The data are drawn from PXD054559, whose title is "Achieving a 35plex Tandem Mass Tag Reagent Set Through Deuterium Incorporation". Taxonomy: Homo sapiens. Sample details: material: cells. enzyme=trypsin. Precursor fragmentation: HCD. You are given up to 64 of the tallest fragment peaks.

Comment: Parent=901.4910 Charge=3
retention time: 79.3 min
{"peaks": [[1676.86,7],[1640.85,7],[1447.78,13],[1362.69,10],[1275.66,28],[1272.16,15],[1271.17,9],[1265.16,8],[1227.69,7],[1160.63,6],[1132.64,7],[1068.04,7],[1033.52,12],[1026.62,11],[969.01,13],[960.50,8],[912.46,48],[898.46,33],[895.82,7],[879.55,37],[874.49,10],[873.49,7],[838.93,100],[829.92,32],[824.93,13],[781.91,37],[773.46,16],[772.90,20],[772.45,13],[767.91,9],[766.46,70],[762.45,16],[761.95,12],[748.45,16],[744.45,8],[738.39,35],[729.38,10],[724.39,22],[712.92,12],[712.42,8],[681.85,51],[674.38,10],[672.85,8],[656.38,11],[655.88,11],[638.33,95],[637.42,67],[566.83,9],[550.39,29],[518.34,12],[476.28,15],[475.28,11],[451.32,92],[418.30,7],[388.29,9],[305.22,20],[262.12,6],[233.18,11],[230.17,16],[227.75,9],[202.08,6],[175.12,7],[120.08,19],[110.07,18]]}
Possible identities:
* (+304.21)-GRPGSGTSGVDSLSNFIESVK(+304.21) (prob. 0.99)
Monoisotopic mass: 2701.4532 Da | Precursor mass error: -0.8 ppm | Explained intensity: 72% | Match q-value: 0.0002 | Source protein: RNA-binding protein 12B (RBM12B, Q8IXT5) | Residues: 94-114 | Organism: Homo sapiens | Order taken from the database: G1-R2, P3-V10
Ion assignments: immonium F at 120.08, int. SN at 202.08, int. NF at 262.12, whole tag at 305.22, y(1) at 451.32, b(2) at 518.34, y(2) at 550.39, y(3) at 637.42, b(11)++ at 638.33, b(12)-H2O++ at 672.85, b(12)++ at 681.85, b(13)-H2O++ at 729.38, b(13)++ at 738.39, y(4)-H2O at 748.45, y(4) at 766.46, b(14)-H2O++ at 772.90, b(14)++ at 781.91, b(15)-H2O++ at 829.92, b(15)++ at 838.93, y(5) at 879.55, precursor-NH3+++ at 895.82, b(16)++ at 912.46, b(17)-NH3++ at 960.50, b(17)++ at 969.01, y(6) at 1026.62, b(18)++ at 1033.52, b(19)-H2O++ at 1068.04, a(10) at 1132.64, b(10) at 1160.63, y(8) at 1227.69, b(11) at 1275.66, b(12) at 1362.69, b(15) at 1676.86